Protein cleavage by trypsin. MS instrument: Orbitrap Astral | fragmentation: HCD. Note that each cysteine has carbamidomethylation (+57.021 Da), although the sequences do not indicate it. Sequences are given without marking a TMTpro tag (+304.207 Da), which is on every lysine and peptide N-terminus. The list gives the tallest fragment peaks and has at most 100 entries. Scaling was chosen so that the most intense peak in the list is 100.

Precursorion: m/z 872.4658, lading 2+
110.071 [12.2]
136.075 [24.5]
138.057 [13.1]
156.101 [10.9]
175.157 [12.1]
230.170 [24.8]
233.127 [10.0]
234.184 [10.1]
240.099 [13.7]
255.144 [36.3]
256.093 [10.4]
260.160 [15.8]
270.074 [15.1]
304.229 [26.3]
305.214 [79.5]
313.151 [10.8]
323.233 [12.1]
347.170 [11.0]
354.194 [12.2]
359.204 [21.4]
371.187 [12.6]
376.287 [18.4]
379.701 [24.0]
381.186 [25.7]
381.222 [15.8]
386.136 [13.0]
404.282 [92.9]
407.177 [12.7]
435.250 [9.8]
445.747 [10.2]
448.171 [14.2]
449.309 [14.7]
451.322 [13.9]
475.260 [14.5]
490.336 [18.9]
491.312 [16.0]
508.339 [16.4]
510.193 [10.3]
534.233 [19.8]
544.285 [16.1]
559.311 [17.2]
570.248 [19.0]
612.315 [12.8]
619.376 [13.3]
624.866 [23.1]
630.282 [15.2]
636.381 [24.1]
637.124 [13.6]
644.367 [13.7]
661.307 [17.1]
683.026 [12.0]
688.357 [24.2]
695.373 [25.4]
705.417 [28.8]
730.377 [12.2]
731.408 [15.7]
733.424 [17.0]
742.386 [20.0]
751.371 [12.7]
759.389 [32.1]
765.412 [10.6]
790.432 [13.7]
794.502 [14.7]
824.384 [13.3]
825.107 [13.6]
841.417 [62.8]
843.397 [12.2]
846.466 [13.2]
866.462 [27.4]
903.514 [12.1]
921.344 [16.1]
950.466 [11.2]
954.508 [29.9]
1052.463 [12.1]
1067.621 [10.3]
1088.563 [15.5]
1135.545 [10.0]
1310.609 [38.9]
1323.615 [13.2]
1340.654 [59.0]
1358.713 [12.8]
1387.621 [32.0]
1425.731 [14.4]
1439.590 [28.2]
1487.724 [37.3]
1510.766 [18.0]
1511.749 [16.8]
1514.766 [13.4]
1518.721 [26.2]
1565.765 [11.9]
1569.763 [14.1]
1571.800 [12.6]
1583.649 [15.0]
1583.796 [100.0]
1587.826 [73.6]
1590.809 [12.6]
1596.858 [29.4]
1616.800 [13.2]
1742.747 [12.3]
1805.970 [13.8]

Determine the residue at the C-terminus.
Arginine, written R.

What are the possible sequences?
VSQNGLPAEQGSPR [confident, 99%]

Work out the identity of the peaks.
{"359.204": "y3", "544.285": "y5", "841.417": "y8", "954.508": "y9", "1340.654": "y13", "404.282": "b1", "491.312": "b2", "619.376": "b3", "733.424": "b4", "790.432": "b5", "903.514": "b6", "255.144": "y2-17", "824.384": "y8-17", "1323.615": "y13-17", "376.287": "a1", "705.417": "a4", "570.248": "int. PAEQGS", "305.214": "intact tag"}

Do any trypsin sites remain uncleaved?
Count: 0.

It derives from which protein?
Spectrin beta chain, non-erythrocytic 1 (SPTBN1, Q01082), residues 2127 to 2140.